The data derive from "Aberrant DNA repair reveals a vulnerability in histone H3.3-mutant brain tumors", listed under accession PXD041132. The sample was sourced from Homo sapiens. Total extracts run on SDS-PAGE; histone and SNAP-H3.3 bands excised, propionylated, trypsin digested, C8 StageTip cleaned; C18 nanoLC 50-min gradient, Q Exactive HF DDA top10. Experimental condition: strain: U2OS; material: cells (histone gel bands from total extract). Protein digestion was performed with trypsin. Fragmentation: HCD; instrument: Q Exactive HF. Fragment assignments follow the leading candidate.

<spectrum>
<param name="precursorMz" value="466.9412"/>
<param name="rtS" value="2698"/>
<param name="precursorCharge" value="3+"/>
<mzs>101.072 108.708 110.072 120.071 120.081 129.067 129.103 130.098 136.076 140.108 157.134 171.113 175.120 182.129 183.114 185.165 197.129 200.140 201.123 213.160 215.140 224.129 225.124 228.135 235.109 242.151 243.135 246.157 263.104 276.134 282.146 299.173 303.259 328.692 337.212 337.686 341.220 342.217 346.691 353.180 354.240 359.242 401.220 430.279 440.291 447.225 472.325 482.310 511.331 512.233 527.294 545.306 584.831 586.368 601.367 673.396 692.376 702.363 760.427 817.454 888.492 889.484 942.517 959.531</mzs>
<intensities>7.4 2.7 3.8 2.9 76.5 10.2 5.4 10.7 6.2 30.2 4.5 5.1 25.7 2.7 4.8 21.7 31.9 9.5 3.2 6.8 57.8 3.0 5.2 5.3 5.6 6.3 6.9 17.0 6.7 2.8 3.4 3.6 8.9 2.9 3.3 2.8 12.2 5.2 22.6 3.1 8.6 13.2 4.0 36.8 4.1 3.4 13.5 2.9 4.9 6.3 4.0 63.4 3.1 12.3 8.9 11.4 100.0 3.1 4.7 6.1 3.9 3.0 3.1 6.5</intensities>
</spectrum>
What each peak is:
175.120	y1 +R
359.242	y2 +K(prop)
472.325	y3 +L
586.368	y4 +N
673.396	y5 +S
760.427	y6 +S
817.454	y7 +G
888.492	y8 +A
959.531	y9 +A
213.160	b2 +VI
341.220	b3 +Q
440.291	b4 +V
511.331	b5 +A
342.217	y2-17
328.692	y5-17^2+
584.831	y11-18^2+
185.165	a2
242.151	internal VAA
299.173	internal QVA
101.072	imm Q
Best match: VIQVAAGSSNLK(prop)R
Posterior probability: 0.90
Theoretical neutral mass: 1397.7991 Da; Precursor mass error: +1.9 ppm; Explained intensity: 22%; Cleavages seen: 11 of 12; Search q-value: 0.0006; Protein: Aldehyde dehydrogenase, mitochondrial (ALDH2, P05091); Protein's organism: Homo sapiens; Observed mass: 1397.802 Da